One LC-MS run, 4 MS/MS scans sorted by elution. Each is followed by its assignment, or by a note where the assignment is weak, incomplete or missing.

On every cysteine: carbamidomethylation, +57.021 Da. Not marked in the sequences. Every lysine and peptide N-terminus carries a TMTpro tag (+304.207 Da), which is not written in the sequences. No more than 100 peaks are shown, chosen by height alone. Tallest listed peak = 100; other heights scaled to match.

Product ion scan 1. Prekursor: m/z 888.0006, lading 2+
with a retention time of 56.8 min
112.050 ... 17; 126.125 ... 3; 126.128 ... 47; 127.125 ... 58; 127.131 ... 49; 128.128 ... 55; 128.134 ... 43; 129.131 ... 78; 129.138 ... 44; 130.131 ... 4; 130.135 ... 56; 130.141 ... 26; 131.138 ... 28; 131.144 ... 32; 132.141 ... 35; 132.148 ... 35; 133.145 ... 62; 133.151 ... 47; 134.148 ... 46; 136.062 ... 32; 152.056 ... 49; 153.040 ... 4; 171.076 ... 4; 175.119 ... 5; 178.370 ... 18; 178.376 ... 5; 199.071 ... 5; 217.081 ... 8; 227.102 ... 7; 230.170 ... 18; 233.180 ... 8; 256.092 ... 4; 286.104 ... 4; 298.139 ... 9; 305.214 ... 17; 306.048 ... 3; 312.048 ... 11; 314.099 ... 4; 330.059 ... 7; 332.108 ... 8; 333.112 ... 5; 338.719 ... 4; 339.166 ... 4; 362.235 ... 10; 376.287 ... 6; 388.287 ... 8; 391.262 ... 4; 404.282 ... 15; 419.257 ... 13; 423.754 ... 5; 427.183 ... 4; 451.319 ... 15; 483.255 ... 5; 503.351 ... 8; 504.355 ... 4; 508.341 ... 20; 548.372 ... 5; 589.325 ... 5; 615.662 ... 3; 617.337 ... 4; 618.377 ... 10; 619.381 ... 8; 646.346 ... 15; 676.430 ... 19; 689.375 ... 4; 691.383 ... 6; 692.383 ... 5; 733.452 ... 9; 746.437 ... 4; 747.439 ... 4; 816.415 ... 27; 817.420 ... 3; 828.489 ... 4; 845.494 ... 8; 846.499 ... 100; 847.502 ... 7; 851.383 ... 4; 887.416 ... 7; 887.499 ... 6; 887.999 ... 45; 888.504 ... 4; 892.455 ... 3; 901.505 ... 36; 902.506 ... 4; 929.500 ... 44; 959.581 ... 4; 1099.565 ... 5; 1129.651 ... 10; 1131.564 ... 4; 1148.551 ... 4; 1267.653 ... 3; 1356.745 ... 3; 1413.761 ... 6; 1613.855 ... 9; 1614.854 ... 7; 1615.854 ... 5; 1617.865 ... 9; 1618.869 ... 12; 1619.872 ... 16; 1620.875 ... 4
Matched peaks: y1 +K (451.319), y2 +G (508.341), y4 +PA (676.430), y5 +G (733.452), y6 +P[Oxidation] (846.499), y7 +L (959.581), y9 +P[Oxidation]G (1129.651), y12 +P[Oxidation]GG (1356.745), y13 +G (1413.761), b1 +G (362.235), b2 +G (419.257), b4 +P[Oxidation]G (589.325), b5 +G (646.346), b7 +P[Oxidation]G (816.415), b8 +L (929.500), b10 +P[Oxidation]G (1099.565), b12 +PA (1267.653), a2 (391.262), a8 (901.505), parent++ (887.999), int(P[Oxidation]GPA) (339.166), whole tag (305.214), reporter (126.125), reporter (126.128), reporter (127.125), reporter (127.131), reporter (128.128), reporter (128.134), reporter (129.131), reporter (129.138), reporter (130.131), reporter (130.135), reporter (130.141), reporter (131.138), reporter (131.144), reporter (132.141), reporter (132.148), reporter (133.145), reporter (133.151), reporter (134.148), b7 M+1 (817.420), y6 M+1 (847.502), parent++ M+1 (888.504), a8 M+1 (902.506)
Rank 1: GGP[Oxidation]GGP[Oxidation]GLP[Oxidation]GPAGK
Chance of being right: 75%
Other possibilities: something unlisted (25%)

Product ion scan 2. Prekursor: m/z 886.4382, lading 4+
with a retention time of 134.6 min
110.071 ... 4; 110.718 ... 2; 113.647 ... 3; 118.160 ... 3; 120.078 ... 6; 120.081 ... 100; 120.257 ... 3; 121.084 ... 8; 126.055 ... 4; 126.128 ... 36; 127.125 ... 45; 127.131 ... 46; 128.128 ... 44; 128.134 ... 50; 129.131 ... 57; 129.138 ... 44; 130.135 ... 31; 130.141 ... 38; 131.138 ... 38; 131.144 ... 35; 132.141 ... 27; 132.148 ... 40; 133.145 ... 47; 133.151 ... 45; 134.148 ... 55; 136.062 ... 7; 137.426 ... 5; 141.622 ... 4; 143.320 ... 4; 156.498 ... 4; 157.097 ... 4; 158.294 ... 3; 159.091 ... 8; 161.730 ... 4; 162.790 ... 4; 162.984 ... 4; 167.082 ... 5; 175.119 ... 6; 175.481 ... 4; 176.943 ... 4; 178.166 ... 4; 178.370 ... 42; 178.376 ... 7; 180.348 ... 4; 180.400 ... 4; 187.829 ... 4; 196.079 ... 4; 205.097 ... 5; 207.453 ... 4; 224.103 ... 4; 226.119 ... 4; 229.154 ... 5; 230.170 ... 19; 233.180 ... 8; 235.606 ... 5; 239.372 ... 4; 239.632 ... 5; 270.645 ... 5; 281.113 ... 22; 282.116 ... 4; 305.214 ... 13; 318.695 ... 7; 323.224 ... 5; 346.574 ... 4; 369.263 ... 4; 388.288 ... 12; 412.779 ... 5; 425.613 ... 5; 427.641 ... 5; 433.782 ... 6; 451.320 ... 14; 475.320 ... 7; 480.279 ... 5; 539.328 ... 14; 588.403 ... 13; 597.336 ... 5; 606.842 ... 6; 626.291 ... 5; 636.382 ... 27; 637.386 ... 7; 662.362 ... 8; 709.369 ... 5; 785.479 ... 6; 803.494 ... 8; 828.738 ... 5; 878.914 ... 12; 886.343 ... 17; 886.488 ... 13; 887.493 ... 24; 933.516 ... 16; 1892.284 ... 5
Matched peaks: y2 +PL (229.154), y5 +PGR (539.328), y6 +P (636.382), y6++ (318.695), y9 +PAE (933.516), b2 +GL (475.320), b3 +L (588.403), b5 +SQ (803.494), b5-H2O (785.479), immonium F (120.081), whole tag (305.214), reporter (126.128), reporter (127.125), reporter (127.131), reporter (128.128), reporter (128.134), reporter (129.131), reporter (129.138), reporter (130.135), reporter (130.141), reporter (131.138), reporter (131.144), reporter (132.141), reporter (132.148), reporter (133.145), reporter (133.151), reporter (134.148), immonium F M+1 (121.084), y6 M+1 (637.386)
Rank 1: GLLSQNGSFGPSPVSGGECS[Phospho]PPLPAEPPGRPL
Chance of being right: 30%
Other possibilities: GLLSQNGSFGPS[Phospho]PVSGGECSPPLPAEPPGRPL (20%); something unlisted (50%)

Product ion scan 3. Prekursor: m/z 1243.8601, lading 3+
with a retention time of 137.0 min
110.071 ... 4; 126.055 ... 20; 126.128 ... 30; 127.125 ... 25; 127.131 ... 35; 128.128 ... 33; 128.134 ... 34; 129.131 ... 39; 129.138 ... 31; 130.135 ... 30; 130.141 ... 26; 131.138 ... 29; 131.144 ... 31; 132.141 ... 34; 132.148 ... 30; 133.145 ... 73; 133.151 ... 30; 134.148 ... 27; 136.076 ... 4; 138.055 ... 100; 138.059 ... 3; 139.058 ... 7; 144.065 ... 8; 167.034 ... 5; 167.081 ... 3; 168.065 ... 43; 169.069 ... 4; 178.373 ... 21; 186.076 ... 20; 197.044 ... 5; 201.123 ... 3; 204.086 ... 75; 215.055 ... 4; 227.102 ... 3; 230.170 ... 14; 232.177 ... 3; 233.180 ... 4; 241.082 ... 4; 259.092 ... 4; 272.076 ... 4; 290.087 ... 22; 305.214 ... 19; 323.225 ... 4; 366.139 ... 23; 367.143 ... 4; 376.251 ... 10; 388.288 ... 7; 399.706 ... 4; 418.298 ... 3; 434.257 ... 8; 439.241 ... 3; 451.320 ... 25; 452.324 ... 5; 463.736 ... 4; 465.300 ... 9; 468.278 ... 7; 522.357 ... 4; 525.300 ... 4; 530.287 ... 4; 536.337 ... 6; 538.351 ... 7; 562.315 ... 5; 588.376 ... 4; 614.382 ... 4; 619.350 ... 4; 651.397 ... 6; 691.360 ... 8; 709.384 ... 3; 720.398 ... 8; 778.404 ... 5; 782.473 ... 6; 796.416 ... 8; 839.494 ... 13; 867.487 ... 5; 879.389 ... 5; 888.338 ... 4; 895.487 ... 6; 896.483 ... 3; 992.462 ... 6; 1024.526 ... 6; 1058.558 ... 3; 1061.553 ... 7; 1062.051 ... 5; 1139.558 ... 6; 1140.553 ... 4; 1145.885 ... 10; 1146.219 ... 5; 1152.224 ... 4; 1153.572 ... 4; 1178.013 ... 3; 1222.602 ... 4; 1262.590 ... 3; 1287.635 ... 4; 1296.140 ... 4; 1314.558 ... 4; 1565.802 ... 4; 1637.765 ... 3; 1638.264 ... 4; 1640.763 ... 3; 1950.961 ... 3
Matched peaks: y1 +K (451.320), y2 +S (538.351), y4 +PF (782.473), y5 +G (839.494), y11 (1565.802), y16++ (1061.553), b1 +E (434.257), b2 +Q (562.315), b3 +E (691.360), b5 +WD (992.462), y6-NH3++ (468.278), y15-NH3++ (1024.526), y18-H3PO4++ (1153.572), whole tag (305.214), reporter (126.128), reporter (127.125), reporter (127.131), reporter (128.128), reporter (128.134), reporter (129.131), reporter (129.138), reporter (130.135), reporter (130.141), reporter (131.138), reporter (131.144), reporter (132.141), reporter (132.148), reporter (133.145), reporter (133.151), reporter (134.148), y1 M+1 (452.324), y16++ M+1 (1062.051)
Rank 1: EQEWDS[Phospho]S[Phospho]S[Phospho]DGTERLPEEEEIGPFSK
Chance of being right: 85%
Other possibilities: something unlisted (15%)
Modifications: phosphorylation on S6, phosphorylation on S7 and phosphorylation on S8; Mass error: -3.3 ppm; Intensity explained: 52%; Protein: Transcriptional regulator ATRX (Atrx, Q61687); Species: Mus musculus; Stretches of unproven order: W4-D5, S6-D9, G10-L14, P15-I20, P22-F23

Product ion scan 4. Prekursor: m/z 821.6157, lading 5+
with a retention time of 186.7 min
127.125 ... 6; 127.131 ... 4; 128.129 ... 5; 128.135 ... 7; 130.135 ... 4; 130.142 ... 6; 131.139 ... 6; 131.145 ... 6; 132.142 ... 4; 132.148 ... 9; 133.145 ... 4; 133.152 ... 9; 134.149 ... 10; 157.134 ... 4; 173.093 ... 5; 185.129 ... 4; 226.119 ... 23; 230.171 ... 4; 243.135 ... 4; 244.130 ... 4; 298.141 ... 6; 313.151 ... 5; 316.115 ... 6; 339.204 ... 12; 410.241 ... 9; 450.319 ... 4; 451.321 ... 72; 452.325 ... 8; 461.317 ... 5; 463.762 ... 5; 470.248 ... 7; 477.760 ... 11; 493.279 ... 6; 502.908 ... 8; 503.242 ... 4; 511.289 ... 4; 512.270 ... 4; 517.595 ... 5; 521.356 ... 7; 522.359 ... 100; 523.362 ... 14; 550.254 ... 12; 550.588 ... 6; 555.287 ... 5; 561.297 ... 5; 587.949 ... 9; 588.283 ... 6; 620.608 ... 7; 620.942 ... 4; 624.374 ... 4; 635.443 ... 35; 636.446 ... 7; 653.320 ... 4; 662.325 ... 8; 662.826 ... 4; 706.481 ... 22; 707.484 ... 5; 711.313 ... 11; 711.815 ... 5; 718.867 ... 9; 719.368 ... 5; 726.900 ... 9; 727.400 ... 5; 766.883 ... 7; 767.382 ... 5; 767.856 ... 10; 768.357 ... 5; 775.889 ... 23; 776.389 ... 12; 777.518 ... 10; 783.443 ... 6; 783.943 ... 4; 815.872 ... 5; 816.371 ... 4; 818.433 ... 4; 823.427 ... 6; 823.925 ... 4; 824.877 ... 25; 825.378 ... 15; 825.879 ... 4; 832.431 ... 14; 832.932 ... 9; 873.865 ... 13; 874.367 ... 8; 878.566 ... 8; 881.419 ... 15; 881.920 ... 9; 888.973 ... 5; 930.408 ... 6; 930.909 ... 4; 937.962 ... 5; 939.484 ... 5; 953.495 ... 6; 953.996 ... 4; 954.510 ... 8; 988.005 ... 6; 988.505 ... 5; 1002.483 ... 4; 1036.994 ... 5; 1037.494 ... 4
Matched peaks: y1 +K (451.321), y2 +A (522.359), y3 +L (635.443), y4 +A (706.481), y5 +A (777.518), y6 +T (878.566), b1 +R (461.317), b5 (954.510), b5++ (477.760), b12++ (873.865), b13++ +L (930.408), b6-H3PO4++ (512.270), b10-H3PO4++ (711.313), b11-H3PO4++ (767.856), b12-H3PO4++ (824.877), b13-H3PO4++ (881.419), b14-H3PO4++ (937.962), b15-H3PO4++ (1002.483), int(LA-CO) (157.134), int(AT) (173.093), int(LA) (185.129), int(PQ) (226.119), int(LE) (243.135), int(TAA) (244.130), int(SPQ) (313.151), int(AED) (316.115), int(PQL) (339.204), int(PQLA) (410.241), int(PQLAT) (511.289), int(PQLATL) (624.374), reporter (127.125), reporter (127.131), reporter (128.129), reporter (128.135), reporter (130.135), reporter (130.142), reporter (131.139), reporter (131.145), reporter (132.142), reporter (132.148), reporter (133.145), reporter (133.152), reporter (134.149), y1 M+1 (452.325), y2 M+1 (523.362), y3 M+1 (636.446), y4 M+1 (707.484), b10-H3PO4++ M+1 (711.815), b11-H3PO4++ M+1 (768.357), b12-H3PO4++ M+1 (825.378), b12-H3PO4++ M+2 (825.879), b12++ M+1 (874.367), b13-H3PO4++ M+1 (881.920), b13++ M+1 (930.909)
Rank 1: RLS[Phospho]NVS[Phospho]SSGS[Phospho]INLLESPQLATLAEDVTAALAK
Chance of being right: 35%
Other possibilities: RLS[Phospho]NVS[Phospho]SS[Phospho]GSINLLESPQLATLAEDVTAALAK (30%); RLS[Phospho]NVS[Phospho]S[Phospho]SGSINLLESPQLATLAEDVTAALAK (25%); something unlisted (10%)
Protein: Microtubule-associated protein 2 (Map2, P20357); Species: Mus musculus

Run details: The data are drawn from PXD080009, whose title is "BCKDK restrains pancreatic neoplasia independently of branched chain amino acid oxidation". The sample was obtained from Mus musculus. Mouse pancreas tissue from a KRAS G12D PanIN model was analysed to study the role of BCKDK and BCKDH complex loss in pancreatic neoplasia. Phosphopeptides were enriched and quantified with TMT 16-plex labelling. Conditions of this sample: material: pancreas tissue; extract: phosphopeptide enrichment (Fe-NTA). The protease used was trypsin. MS2 spectra: HCD, acquired on Orbitrap Fusion Lumos.